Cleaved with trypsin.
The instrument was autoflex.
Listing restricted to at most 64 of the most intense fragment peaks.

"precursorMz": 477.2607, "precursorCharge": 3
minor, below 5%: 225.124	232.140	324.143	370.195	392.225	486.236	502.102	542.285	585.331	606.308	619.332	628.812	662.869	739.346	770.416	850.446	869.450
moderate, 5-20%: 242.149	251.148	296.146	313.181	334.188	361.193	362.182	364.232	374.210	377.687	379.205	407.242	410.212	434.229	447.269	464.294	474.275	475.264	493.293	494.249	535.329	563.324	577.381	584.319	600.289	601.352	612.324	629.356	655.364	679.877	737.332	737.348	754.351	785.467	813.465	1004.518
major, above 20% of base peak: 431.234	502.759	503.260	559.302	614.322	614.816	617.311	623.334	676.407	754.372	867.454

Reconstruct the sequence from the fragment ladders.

The uncharged mass of the precursor at m/z 477.2607 (3+) is 1428.760 Da.

Reading the y ions from the C-terminus, with water plus a proton (19.018) as the start:
y2 232.140: +213.122 = a gap that could be G + R, or N + V
y4 374.210: +142.070 = tentatively A + A
y5 431.234: +57.024 = G
y6 617.311: +186.077 = W
y7 754.372: +137.061 = H
y8 867.454: +113.082 = L/I
y9 1004.518: +137.064 = H
Remainder from the last y ion to MH+: 425.25 = residues left unassigned

b series read N-terminus first; origin at a proton (1.007):
b ion 313.181: +312.174 = residues left unassigned
b ion 563.324: +250.143 = a gap that could be H + L/I
b ion 676.407: +113.083 = L/I
b ion 813.465: +137.058 = H

Between the cleavages of b 313.181 and y 1004.518, by the precursor mass: 113.08 = L/I

The steps fix (312.174 Da)LHLHWG(142.070 Da)(213.122 Da), where a mass stands for residues that they leave open. Leu and Ile weigh the same, so both are written L.

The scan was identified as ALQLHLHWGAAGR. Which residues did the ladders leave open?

312.174 = ALQ (calculated 312.180)
142.070 = AA (calculated 142.074)
213.122 = GR (calculated 213.123)
The whole peptide comes to 1428.774 Da, against 1428.760 measured.

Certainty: 99%
Peak identities: 617.311 = y6+, 754.372 = y7+, 431.234 = y5+, 867.454 = y8+, 614.816 = y11-NH3++, 623.334 = y11++, 559.302 = y10++, 503.260 = y9++ isotope, 502.759 = y9++, 676.407 = b6+, 379.205 = int. QLH, 374.210 = y4+, 1004.518 = y9+, 251.148 = int. LH, 679.877 = y12++, 377.687 = y7++, 563.324 = b5+, 813.465 = b7+, 434.229 = y8++, 535.329 = a5+, 364.232 = int. LHL, 296.146 = int. HW-CO, 494.249 = y9-NH3++, 313.181 = b3+, 600.289 = y6-NH3+, 242.149 = int. LQ, 407.242 = b7++, 737.348 = y7-NH3+, 324.143 = int. HW, 232.140 = y2+, 619.332 = b12-H2O++